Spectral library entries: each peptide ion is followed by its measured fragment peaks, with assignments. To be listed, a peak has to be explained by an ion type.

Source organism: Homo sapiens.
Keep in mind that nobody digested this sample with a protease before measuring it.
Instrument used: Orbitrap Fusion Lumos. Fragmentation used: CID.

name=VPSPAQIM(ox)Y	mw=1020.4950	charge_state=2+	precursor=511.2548
No.,Peak m/z,Intensity,ion
1,182.081,0.261,y1
2,284.160,0.023,b3
3,311.105,0.023,y2-H2O
4,329.116,0.274,y2
5,442.200,0.291,y3
6,452.250,0.054,b5
7,479.254,0.170,precursor-CH4SO(2+)
8,570.258,0.044,y4
9,580.308,0.309,b6
10,693.392,0.388,b7
11,738.351,0.044,y6
12,823.402,0.031,b8-NH3
13,840.428,1.000,b8
Confidence: 99%